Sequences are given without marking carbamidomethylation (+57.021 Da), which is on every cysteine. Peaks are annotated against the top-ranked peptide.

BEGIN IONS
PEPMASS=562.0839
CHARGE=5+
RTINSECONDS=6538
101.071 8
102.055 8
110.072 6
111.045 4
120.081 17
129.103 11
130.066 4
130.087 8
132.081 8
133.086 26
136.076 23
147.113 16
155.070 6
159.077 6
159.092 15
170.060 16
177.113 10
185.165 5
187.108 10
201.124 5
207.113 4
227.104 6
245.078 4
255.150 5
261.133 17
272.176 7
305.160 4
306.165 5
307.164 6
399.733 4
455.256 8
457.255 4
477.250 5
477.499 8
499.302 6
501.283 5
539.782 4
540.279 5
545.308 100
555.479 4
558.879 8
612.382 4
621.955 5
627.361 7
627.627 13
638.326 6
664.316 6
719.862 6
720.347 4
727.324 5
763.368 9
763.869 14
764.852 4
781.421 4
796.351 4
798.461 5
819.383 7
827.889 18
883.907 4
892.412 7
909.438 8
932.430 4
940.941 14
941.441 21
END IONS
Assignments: y1 at 147.113; y9^2 at 638.326; y11^2 at 763.368; y12^2 at 827.889; y13^2 at 892.412; y14^2 at 940.941; y14^3 at 627.627; b7 at 798.461; b7^2 at 399.733; y1-H2O at 129.103; y1-NH3 at 130.087; y12-NH3^2 at 819.383; y14-NH3^2 at 932.430; b8-NH3^2 at 455.256; a2 at 272.176; Imm-Q at 101.071; Imm-E at 102.055; Imm-H at 110.072; Imm-Y at 136.076; Imm-W at 159.092; y11^2 isotope at 763.869; y14^2 isotope at 941.441
Likeliest peptide: WLGRVSVQPEESYSHWQRRDYK
Certainty: 0.90
PTMs: none
Elemental formula: C126H184N38O36
Monoisotopic mass: 2805.3735 Da
Error: +3.4 ppm
Bond coverage: 7 of 21
Observed mass: 2805.383 Da
Order not fixed by the main ion series: W1-V7, S12-Y13, S14-Y21

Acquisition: The sample originates from Homo sapiens. The peptides result from digestion with trypsin. Fragmentation used: HCD.